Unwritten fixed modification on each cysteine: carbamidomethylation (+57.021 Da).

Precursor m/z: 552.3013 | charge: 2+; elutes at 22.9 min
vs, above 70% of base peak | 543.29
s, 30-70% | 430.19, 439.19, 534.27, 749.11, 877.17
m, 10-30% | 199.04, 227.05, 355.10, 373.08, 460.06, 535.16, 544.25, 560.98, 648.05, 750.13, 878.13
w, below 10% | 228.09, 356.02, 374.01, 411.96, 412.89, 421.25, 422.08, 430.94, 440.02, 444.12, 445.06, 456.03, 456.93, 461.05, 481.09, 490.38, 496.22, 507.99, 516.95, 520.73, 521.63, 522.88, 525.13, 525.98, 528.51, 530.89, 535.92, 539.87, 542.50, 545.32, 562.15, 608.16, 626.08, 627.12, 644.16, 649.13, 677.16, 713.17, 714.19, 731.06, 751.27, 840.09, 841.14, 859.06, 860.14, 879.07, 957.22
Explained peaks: 373.08 y3 +PEK; 460.06 y4 +S; 560.98 y5 +T; 648.05 y6 +S; 749.11 y7 +T; 877.17 y8 +Q; 439.19 y8²⁺; 227.05 b2 +LL; 355.10 b3 +Q; 456.03 b4 +T; 644.16 b6 +ST; 957.22 b9 +SPE; 860.14 y8-NH3; 430.19 y8-H2O²⁺; 525.13 b5-H2O; 626.08 b6-H2O; 627.12 b6-NH3; 713.17 b7-H2O; 199.04 a2; 543.29 precursor-H2O²⁺; 374.01 y3 isotope; 461.05 y4 isotope; 562.15 y5 isotope; 649.13 y6 isotope; 750.13 y7 isotope; 878.13 y8 isotope
Best match: LLQTSTSPEK
How sure: 99%
Could also be: none
Mods: none | Chemical formula: C47H82N12O18 | Explained intensity: 68% | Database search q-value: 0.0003 | Observed mass: 1102.588 Da | Residues the ladder does not order: P8-E9

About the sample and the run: The proteins had been digested by trypsin. The data were collected using CID fragmentation. Fragments were measured at unit resolution, so match them within 0.5 m/z.